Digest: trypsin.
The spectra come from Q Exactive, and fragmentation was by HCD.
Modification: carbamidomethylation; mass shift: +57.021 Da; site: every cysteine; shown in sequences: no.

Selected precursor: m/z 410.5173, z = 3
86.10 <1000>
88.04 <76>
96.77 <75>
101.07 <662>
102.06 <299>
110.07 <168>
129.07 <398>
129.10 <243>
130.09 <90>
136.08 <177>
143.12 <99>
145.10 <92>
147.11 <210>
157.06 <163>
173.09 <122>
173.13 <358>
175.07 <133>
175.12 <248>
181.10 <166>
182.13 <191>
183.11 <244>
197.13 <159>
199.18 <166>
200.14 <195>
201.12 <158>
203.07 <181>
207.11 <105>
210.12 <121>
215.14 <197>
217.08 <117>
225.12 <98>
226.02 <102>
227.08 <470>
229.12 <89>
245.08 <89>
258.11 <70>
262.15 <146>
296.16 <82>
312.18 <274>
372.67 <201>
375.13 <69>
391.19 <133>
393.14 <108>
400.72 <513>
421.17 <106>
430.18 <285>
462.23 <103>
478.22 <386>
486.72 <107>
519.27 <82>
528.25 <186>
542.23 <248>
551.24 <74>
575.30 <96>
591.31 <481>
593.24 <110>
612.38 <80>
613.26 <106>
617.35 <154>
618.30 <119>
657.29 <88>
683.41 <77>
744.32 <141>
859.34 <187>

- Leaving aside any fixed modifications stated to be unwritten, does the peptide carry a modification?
  No, none to report.

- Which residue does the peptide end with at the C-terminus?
  R, arginine.

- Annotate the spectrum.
  y1 +R 175.12 | y2 +H 312.18 | y4 +TD 528.25 | y5 +E 657.29 | y6 +S 744.32 | y6(2+) 372.67 | y7 +D 859.34 | y7(2+) 430.18 | y8(2+) +L 486.72 | y9(2+) +E 551.24 | b2 +GA 129.07 | b3 +E 258.11 | y7-H2O(2+) 421.17 | y9-H2O(2+) 542.23 | a2 101.07 | L/I immonium 86.10 | D immonium 88.04 | E immonium 102.06 | H immonium 110.07

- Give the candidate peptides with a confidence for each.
  GAELDSETDHR
Certainty: 99%
Other candidates: none

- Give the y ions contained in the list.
  y1, y2, y4, y5, y6, y7, y8 and y9.

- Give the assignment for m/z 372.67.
  The peak at m/z 372.67 is y6(2+): the last 6 residues (SETDHR), charge 2+.

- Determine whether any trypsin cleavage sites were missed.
  None present.

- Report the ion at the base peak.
  m/z 86.10 is due to L/I immonium, that is, the immonium ion of leucine or isoleucine.